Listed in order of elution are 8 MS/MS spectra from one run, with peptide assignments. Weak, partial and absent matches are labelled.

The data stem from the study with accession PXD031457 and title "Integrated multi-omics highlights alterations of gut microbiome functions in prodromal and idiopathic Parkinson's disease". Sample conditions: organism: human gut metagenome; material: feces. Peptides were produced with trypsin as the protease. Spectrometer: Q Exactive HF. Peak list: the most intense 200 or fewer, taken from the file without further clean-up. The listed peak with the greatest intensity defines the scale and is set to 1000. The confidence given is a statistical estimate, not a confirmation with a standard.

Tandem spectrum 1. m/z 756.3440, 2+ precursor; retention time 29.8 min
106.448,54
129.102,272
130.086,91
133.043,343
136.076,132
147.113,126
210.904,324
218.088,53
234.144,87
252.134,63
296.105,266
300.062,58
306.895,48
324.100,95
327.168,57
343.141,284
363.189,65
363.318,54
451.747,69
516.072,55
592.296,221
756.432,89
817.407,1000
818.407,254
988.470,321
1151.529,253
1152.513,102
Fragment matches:
129.102  y1-H2O+
130.086  y1-NH3+
133.043  imm C(cam)
136.076  imm Y
147.113  y1+
234.144  y2+
296.105  C(cam)Y-CO internal
324.100  C(cam)Y internal
327.168  PQT internal
343.141  b3-H2O+
363.189  y3+
592.296  y5+
817.407  y7+
818.407  y7+ isotope
988.470  y9+
1151.529  y10+
Peptide call: ISC(cam)YGNPQTQESK (99%)
Bond coverage: 7 of 12

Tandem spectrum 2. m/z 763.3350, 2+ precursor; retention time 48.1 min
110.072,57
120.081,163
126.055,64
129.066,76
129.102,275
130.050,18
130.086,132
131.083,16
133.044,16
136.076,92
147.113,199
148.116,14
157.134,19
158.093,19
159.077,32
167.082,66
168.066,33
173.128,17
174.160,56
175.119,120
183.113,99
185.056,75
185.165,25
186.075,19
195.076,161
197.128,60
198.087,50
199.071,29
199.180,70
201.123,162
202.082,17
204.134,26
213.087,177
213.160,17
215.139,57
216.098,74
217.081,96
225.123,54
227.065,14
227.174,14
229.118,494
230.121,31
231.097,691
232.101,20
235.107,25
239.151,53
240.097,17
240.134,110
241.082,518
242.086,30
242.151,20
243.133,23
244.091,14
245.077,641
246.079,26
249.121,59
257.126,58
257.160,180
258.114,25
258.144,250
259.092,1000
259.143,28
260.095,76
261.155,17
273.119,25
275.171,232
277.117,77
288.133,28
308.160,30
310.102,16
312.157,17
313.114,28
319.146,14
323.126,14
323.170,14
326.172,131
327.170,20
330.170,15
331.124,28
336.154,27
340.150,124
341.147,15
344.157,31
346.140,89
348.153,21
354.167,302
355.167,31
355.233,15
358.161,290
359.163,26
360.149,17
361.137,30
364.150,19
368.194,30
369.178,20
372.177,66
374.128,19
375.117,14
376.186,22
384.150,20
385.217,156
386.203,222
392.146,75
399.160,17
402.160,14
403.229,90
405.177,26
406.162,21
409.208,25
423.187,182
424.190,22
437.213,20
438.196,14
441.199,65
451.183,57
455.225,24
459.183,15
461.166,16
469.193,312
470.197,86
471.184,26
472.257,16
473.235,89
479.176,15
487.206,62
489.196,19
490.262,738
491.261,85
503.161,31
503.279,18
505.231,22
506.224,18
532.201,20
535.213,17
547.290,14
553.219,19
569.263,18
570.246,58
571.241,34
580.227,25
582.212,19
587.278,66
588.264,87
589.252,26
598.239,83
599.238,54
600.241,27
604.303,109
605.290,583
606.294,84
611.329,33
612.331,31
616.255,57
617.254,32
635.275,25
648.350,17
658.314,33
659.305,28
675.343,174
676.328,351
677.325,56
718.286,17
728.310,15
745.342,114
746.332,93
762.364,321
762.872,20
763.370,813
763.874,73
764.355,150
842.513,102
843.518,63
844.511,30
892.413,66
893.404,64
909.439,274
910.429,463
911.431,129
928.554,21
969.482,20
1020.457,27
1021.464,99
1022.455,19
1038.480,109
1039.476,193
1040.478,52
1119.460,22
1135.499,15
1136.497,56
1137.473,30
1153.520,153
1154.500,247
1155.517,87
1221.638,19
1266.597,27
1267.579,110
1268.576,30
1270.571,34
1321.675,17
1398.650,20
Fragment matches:
120.081  imm F
129.102  y1-H2O+
130.086  y1-NH3+
131.083  SA-CO internal
147.113  y1+
148.116  y1+ isotope
159.077  SA internal
198.087  SQ-H2O internal
201.123  LD-CO internal
215.139  EL-CO internal
216.098  SQ internal
217.081  DE-CO internal
225.123  EL-H2O internal
227.065  DE-H2O internal
229.118  LD internal
230.121  LD internal isotope
231.097  a2+
232.101  a2+ isotope
235.107  FS internal
241.082  b2-H2O+
242.086  b2-H2O+ isotope
243.133  EL internal
245.077  DE internal
246.079  DE internal isotope
249.121  EF-CO internal
257.126  QQ internal
257.160  y2-H2O+
258.144  y2-NH3+
259.092  b2+
260.095  b2+ isotope
275.171  y2+
277.117  EF internal
313.114  N(deam)SQ-H2O internal
331.124  N(deam)SQ internal
340.150  ELD-H2O internal
344.157  SQQ internal
346.140  EFS-H2O internal
354.167  b3-H2O+
355.167  b3-H2O+ isotope
358.161  ELD internal
359.163  ELD internal isotope
361.137  SAN(deam)S internal
364.150  EFS internal
372.177  b3+
385.217  y3-H2O+
386.203  y3-NH3+
392.146  DEF internal
402.160  AN(deam)SQ internal
403.229  y3+
459.183  N(deam)SQQ internal
469.193  b4-H2O+
470.197  b4-H2O+ isotope
472.257  y4-H2O+
473.235  y4-NH3+
479.176  DEFS internal
487.206  b4+
490.262  y4+
491.261  y4+ isotope
505.231  LDEF internal
587.278  y5-H2O+
588.264  y5-NH3+
598.239  b5-H2O+
599.238  b5-H2O+ isotope
600.241  b5-H2O+ 2nd isotope
605.290  y5+
606.294  y5+ isotope
658.314  y6-H2O+
659.305  y6-NH3+
676.328  y6+
677.325  y6+ isotope
745.342  y7-H2O+
746.332  y7-NH3+
892.413  y8-H2O+
893.404  y8-NH3+
910.429  y8+
911.431  y8+ isotope
1021.464  y9-H2O+
1039.476  y9+
1040.478  y9+ isotope
1136.497  y10-H2O+
1137.473  y10-NH3+
1154.500  y10+
1267.579  y11+
1268.576  y11+ isotope
Peptide call: EELDEFSAN(deam)SQQK (98%)
Bond coverage: 10 of 12

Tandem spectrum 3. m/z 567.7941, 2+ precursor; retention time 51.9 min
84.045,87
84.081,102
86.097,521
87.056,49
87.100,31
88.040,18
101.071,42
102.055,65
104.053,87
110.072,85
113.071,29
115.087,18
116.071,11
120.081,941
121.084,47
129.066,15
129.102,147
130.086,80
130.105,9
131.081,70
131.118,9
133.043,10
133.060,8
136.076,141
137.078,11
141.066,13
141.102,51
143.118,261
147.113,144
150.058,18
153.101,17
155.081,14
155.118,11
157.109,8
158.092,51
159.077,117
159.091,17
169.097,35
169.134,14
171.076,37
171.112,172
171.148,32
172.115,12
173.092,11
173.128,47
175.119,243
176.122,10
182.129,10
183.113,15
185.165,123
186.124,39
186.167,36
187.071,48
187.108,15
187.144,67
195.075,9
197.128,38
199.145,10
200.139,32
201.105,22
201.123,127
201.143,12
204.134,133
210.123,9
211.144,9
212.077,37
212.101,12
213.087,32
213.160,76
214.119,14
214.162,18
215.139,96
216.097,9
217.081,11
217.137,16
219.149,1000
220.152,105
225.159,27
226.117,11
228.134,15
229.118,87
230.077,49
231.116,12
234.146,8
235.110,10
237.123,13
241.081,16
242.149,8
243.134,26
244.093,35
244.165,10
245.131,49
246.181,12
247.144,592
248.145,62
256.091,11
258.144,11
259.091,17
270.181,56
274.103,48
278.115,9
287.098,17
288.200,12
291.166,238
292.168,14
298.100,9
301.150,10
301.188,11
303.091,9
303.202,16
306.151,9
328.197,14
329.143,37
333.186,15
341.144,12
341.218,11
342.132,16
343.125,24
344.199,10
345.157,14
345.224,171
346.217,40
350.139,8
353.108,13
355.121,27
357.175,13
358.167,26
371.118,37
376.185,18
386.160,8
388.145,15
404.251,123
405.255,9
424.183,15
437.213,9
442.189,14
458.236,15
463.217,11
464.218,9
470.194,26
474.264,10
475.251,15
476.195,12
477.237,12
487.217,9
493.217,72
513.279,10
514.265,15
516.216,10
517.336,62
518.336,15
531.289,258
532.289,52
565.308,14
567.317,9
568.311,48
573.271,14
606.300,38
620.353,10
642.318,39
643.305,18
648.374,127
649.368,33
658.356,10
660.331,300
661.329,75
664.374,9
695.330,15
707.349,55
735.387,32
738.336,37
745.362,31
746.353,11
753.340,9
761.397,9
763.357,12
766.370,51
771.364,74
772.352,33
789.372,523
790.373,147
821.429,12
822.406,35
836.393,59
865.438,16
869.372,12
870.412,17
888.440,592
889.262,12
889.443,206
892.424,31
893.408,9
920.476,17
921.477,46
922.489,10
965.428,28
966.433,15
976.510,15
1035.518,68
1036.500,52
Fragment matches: no assignments
Peptide call: no confident match

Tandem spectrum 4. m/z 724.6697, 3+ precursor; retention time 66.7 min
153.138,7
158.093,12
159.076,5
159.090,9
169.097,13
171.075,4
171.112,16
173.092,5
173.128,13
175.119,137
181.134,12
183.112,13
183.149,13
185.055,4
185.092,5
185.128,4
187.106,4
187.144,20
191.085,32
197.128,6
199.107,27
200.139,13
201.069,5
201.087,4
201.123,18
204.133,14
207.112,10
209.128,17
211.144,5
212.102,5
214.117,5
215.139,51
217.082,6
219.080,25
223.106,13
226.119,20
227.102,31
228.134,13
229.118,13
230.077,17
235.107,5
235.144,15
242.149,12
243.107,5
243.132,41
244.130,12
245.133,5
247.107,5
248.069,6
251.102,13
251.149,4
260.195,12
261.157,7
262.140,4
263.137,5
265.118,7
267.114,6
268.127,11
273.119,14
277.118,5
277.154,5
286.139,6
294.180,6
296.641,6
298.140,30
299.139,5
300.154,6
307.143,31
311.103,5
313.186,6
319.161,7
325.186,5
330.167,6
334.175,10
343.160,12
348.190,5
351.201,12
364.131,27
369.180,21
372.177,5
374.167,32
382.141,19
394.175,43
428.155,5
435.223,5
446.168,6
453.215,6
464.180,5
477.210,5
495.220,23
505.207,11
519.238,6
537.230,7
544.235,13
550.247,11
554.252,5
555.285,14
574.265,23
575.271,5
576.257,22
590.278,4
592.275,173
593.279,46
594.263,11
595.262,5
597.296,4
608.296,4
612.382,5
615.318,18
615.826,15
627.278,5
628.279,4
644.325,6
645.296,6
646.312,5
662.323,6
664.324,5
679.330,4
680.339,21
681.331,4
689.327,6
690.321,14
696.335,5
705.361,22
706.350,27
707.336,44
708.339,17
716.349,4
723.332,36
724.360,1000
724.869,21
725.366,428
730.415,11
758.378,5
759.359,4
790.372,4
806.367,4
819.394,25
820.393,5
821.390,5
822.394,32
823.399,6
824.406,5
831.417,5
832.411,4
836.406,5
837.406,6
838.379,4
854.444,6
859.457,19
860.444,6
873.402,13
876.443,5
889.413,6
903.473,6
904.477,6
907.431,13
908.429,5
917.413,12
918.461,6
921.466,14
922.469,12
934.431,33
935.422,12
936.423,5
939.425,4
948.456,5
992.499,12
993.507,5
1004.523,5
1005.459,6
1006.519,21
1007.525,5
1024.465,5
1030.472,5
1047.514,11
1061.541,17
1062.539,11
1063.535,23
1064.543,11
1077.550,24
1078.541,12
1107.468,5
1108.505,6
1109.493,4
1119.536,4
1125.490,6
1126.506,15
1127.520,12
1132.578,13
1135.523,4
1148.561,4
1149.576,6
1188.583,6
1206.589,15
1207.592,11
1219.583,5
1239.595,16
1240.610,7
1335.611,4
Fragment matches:
191.085  a2+
201.069  b2-H2O+
219.080  b2+
268.127  PTS-H2O internal
286.139  PTS internal
296.641  y5++
307.143  y2+
325.186  NLP internal
330.167  TLD internal
343.160  LDN internal
364.131  b3-H2O+
382.141  b3+
394.175  y3+
446.168  PTSC(cam) internal
477.210  b8++
495.220  y4+
554.252  b10-H2O++
574.265  y5-H2O+
575.271  y5-H2O+ isotope
592.275  y5+
593.279  y5+ isotope
705.361  y6+
819.394  y7+
820.393  y7+ isotope
821.390  y7+ 2nd isotope
837.406  y15-H2O++
838.379  b7+
917.413  y8-NH3+
934.431  y8+
1030.472  y9-NH3+
1047.514  y9+
1107.468  b10-H2O+
1125.490  b10+
1148.561  y10+
1219.583  y11+
1335.611  b12-H2O+
Peptide call: MSYVNKDDATLDNLPTSC(cam)K (50%); or MSYVNKDDATLDNIPTSC(cam)K (50%)

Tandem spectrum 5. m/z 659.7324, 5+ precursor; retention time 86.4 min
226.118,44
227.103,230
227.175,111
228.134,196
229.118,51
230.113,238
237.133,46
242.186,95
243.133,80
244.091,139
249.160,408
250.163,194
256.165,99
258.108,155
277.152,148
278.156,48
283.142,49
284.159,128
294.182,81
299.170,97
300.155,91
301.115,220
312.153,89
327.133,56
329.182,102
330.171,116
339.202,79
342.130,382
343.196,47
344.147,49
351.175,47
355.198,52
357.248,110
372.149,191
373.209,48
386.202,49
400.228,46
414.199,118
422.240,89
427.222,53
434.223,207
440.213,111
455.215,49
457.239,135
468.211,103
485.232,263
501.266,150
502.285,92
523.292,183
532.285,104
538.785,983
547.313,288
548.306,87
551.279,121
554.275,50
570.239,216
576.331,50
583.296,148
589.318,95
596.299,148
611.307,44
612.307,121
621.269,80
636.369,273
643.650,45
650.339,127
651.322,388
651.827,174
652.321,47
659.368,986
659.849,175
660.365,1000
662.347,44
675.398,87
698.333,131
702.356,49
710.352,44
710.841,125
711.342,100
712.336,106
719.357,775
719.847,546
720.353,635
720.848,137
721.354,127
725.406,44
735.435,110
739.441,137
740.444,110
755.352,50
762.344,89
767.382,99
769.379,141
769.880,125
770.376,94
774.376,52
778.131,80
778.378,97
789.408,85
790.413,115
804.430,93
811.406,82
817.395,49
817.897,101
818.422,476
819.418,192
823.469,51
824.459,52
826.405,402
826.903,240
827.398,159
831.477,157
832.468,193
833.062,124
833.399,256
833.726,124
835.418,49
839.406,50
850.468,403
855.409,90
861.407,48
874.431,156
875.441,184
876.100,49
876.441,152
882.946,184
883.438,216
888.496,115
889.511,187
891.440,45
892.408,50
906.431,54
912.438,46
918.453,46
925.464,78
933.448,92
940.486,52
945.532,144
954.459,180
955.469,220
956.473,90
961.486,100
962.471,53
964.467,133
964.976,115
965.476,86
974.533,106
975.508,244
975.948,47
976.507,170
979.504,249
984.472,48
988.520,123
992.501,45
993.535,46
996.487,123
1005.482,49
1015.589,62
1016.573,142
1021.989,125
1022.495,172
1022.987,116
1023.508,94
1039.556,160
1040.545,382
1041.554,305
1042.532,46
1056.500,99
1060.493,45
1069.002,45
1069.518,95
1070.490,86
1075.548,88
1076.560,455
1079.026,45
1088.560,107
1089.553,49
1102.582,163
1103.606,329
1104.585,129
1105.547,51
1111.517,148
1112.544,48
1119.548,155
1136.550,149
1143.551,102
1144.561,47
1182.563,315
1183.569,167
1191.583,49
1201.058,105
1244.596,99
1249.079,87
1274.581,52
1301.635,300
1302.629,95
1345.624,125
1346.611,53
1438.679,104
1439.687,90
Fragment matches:
256.165  b3+
258.108  ADA internal
299.170  ANL internal
300.155  LAD internal
301.115  DAN internal
329.182  y3-H2O+
330.171  y3-NH3+
342.130  PED internal
344.147  DID internal
351.175  y7-H2O++
355.198  KPE internal
372.149  ADAN internal
414.199  DANL internal
434.223  y4+
455.215  PEDI internal
547.313  y5+
551.279  y16+++
570.239  PEDID internal
651.322  y13++
651.827  y13++ isotope
710.841  y14-H2O++
711.342  y14-H2O++ isotope
719.357  y7+
719.847  y14++
720.353  y14++ isotope
720.848  y14++ 2nd isotope
721.354  y14++ 3rd isotope
769.379  y15++
769.880  y15++ isotope
770.376  y15++ 2nd isotope
817.395  y16-H2O++
817.897  y16-NH3++
818.422  y8+
819.418  y8+ isotope
826.405  y16++
826.903  y16++ isotope
827.398  y16++ 2nd isotope
833.062  y23+++
833.399  y23+++ isotope
833.726  y23+++ 2nd isotope
874.431  y17-NH3++
882.946  y17++
955.469  y9+
956.473  y9+ isotope
964.467  y18++
964.976  y18++ isotope
965.476  y18++ 2nd isotope
1021.989  y19++
1022.495  y19++ isotope
1069.518  y20-H2O++
1119.548  b21++
1143.551  y11+
1144.561  y11+ isotope
1244.596  y12+
1249.079  y23++
1301.635  y13+
1302.629  y13+ isotope
1438.679  y14+
1439.687  y14+ isotope
Peptide call: ALADANLKPEDIDYINVHGTSTHVGDISEAK picked at isotope +1 (98%)
Bond coverage: 17 of 30

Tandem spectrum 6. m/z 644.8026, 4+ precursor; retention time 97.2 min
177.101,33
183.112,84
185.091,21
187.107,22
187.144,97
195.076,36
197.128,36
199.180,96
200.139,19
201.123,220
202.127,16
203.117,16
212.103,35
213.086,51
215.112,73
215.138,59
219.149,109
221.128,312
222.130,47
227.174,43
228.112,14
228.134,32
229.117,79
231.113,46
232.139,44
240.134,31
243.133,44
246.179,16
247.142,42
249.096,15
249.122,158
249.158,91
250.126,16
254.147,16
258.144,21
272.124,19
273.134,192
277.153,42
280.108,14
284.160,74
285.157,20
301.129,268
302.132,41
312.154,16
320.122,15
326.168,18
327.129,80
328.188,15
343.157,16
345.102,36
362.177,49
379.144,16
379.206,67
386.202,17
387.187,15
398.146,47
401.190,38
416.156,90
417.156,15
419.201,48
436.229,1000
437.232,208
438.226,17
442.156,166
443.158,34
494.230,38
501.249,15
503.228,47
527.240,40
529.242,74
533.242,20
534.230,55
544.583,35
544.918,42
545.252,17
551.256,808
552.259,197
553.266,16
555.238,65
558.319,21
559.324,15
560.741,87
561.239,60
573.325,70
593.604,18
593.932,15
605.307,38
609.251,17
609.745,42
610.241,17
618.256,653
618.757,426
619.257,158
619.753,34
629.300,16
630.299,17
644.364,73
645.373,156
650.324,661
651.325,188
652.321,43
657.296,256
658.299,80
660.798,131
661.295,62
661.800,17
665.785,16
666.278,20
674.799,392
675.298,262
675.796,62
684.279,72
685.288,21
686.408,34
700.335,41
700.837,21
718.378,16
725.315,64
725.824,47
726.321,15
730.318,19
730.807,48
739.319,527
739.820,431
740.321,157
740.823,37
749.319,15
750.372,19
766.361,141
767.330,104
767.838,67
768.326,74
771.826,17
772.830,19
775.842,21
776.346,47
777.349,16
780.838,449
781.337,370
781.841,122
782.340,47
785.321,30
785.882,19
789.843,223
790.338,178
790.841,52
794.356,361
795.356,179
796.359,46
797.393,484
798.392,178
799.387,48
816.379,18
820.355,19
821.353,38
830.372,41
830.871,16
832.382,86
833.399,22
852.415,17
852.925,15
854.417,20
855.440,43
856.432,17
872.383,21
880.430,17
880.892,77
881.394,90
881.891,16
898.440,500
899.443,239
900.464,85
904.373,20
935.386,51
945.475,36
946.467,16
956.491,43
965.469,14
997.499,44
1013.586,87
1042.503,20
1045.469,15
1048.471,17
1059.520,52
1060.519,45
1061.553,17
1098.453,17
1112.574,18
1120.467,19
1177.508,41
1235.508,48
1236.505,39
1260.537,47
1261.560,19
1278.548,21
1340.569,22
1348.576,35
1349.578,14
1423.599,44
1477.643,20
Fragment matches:
183.112  TV-H2O internal
201.123  TV internal
202.127  TV internal isotope
212.103  PN internal
215.112  y2-NH3+
215.138  LE-CO internal
219.149  FV-CO internal
221.128  TF-CO internal
222.130  TF-CO internal isotope
229.117  DI internal
231.113  TF-H2O internal
232.139  y2+
243.133  LE internal
247.142  FV internal
249.122  TF internal
250.126  TF internal isotope
272.124  VDG internal
273.134  a2+
301.129  b2+
302.132  b2+ isotope
320.122  DGF internal
327.129  PND internal
345.102  NDD internal
362.177  y3-NH3+
379.206  y3+
398.146  b3-H2O+
416.156  b3+
417.156  b3+ isotope
419.201  y4-NH3+
436.229  y4+
437.232  y4+ isotope
442.156  PNDD internal
443.158  PNDD internal isotope
503.228  b8++
529.242  b4+
533.242  y5-H2O+
534.230  y5-NH3+
551.256  y5+
552.259  y5+ isotope
553.266  y5+ 2nd isotope
555.238  PNDDL internal
560.741  b9++
561.239  b9++ isotope
593.604  b15+++
609.251  b10-H2O++
609.745  b10-NH3++
618.256  b10++
618.757  b10++ isotope
619.257  b10++ 2nd isotope
619.753  b10++ 3rd isotope
629.300  a5+
630.299  a5+ isotope
650.324  y6+
651.325  y6+ isotope
657.296  b5+
658.299  b5+ isotope
665.785  b11-H2O++
666.278  b11-NH3++
674.799  b11++
675.298  b11++ isotope
675.796  b11++ 2nd isotope
684.279  PNDDLE internal
685.288  PNDDLE internal isotope
730.318  b12-H2O++
730.807  b12-NH3++
739.319  b12++
739.820  b12++ isotope
740.321  b12++ 2nd isotope
740.823  b12++ 3rd isotope
766.361  a6+
776.346  b6-H2O+
777.349  b6-H2O+ isotope
780.838  b13-H2O++
781.337  b13-H2O++ isotope
781.841  b13-H2O++ 2nd isotope
782.340  b13-H2O++ 3rd isotope
789.843  b13++
790.338  b13++ isotope
790.841  b13++ 2nd isotope
794.356  b6+
795.356  b6+ isotope
796.359  b6+ 2nd isotope
797.393  y7+
798.392  y7+ isotope
830.372  b14-H2O++
830.871  b14-H2O++ isotope
880.430  y8-H2O+
880.892  b15-H2O++
881.394  b15-H2O++ isotope
881.891  b15-H2O++ 2nd isotope
898.440  y8+
899.443  y8+ isotope
997.499  y9+
1120.467  b9+
1235.508  b10+
1236.505  b10+ isotope
1348.576  b11+
1349.578  b11+ isotope
1477.643  b12+
Peptide call: HYDIQHPNDDLETVTFVDGFGR picked at isotope +1 (99%)
Bond coverage: 18 of 21

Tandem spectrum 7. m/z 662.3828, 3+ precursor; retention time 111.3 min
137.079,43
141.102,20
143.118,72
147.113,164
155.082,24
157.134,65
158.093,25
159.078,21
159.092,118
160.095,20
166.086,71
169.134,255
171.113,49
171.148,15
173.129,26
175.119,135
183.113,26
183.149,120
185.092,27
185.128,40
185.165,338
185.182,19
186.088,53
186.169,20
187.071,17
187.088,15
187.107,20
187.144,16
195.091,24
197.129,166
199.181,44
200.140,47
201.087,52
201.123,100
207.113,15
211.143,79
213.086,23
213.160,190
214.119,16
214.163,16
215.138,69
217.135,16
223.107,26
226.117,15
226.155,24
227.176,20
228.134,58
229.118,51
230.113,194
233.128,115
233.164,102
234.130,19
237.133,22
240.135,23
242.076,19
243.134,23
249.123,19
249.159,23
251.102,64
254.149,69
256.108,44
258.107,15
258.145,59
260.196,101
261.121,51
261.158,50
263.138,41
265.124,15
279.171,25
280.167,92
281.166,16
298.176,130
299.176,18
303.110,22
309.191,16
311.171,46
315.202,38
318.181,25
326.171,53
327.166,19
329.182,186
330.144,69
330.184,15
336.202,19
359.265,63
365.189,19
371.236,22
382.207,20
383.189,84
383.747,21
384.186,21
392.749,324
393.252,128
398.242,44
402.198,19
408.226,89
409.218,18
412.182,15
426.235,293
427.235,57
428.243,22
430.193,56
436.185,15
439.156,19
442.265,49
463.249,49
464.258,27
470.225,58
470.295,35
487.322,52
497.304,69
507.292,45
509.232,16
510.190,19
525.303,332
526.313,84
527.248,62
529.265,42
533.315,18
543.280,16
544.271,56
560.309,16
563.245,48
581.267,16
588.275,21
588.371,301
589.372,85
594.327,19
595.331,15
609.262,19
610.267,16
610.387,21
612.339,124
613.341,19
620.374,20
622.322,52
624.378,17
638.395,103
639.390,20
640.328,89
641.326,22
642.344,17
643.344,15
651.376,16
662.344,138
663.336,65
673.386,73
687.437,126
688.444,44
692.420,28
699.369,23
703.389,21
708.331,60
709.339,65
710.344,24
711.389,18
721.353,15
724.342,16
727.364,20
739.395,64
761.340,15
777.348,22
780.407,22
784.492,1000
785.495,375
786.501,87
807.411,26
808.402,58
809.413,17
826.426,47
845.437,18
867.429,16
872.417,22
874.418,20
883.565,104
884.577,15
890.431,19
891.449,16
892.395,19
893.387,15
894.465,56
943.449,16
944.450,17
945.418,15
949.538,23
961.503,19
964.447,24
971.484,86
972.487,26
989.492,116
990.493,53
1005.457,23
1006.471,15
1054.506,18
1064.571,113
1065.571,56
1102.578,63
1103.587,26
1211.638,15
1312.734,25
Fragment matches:
147.113  y1+
185.165  a2+
186.169  a2+ isotope
213.160  b2+
214.163  b2+ isotope
240.135  SGL-H2O internal
258.145  SGL internal
260.196  y2+
280.167  SPL-H2O internal
298.176  SPL internal
311.171  VTQ-H2O internal
326.171  PLN(deam) internal
329.182  VTQ internal
330.184  VTQ internal isotope
359.265  y3+
383.189  PLN(deam)G internal
383.747  y7-H2O++
392.749  y7++
393.252  y7++ isotope
426.235  PVTQ internal
427.235  PVTQ internal isotope
442.265  TQVL internal
463.249  b4+
470.225  PLN(deam)GS internal
470.295  y4-NH3+
487.322  y4+
525.303  PVTQV internal
527.248  PLN(deam)GSG internal
560.309  b5+
588.371  y5+
589.372  y5+ isotope
673.386  b6+
687.437  y6+
688.444  y6+ isotope
784.492  y7+
785.495  y7+ isotope
786.501  y7+ 2nd isotope
845.437  b8+
883.565  y8+
961.503  a10+
971.484  b10-H2O+
972.487  b10-H2O+ isotope
989.492  b10+
990.493  b10+ isotope
1102.578  b11+
1103.587  b11+ isotope
1312.734  y13+
Peptide call: LVYSPLN(deam)GSGLVPVTQVLK (95%)
Bond coverage: 14 of 18

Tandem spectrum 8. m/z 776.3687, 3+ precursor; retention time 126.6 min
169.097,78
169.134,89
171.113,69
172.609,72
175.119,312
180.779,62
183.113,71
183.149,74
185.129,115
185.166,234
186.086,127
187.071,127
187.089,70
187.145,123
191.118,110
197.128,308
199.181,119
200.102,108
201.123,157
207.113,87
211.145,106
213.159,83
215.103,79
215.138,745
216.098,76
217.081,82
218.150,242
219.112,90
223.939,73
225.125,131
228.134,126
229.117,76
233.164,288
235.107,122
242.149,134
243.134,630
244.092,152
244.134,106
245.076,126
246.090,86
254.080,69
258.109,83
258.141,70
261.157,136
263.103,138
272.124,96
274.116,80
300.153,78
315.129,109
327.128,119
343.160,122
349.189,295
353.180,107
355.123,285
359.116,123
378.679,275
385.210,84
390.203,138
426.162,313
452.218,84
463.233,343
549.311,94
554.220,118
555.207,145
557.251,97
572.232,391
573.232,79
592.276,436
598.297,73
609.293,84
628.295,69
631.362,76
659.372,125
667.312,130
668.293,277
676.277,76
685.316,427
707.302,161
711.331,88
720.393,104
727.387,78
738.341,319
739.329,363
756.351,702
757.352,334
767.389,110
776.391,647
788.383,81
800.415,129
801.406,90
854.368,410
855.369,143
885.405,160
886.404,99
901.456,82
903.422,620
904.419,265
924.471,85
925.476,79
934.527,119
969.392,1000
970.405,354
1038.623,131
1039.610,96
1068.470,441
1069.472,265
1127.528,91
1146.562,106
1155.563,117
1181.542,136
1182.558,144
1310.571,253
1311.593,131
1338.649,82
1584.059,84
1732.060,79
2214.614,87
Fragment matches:
185.129  IA internal
185.166  LV-CO internal
186.086  b2+
187.071  DA internal
191.118  AF-CO internal
201.123  y2-NH3+
213.159  LV internal
215.103  VD internal
215.138  EI-CO internal
216.098  EN-CO internal
217.081  DE-CO internal
218.150  y2+
219.112  AF internal
225.125  EI-H2O internal
233.164  FI-CO internal
235.107  DF-CO internal
243.134  EI internal
244.092  EN internal
245.076  DE internal
246.090  NM internal
258.109  DAA internal
261.157  FI internal
263.103  DF internal
272.124  AAE internal
315.129  GDAA internal
349.189  y3+
355.123  b4-NH3+
359.116  DEN internal
385.210  AAEI internal
390.203  FIE internal
426.162  b5-NH3+
463.233  y4+
554.220  b6-H2O+
555.207  b6-NH3+
572.232  b6+
573.232  b6+ isotope
592.276  y5+
667.312  b7-H2O+
668.293  b7-NH3+
685.316  b7+
707.302  y6+
738.341  b8-H2O+
739.329  b8-NH3+
756.351  b8+
757.352  b8+ isotope
854.368  y7+
855.369  y7+ isotope
885.405  b9-H2O+
886.404  b9-H2O+ isotope
903.422  b9+
904.419  b9+ isotope
969.392  y8+
1068.470  y9+
1069.472  y9+ isotope
1127.528  b11-H2O+
1181.542  y10+
Peptide call: QGDAAEIAFIELVDFDENMAK picked at isotope +1 (99%)
Bond coverage: 14 of 20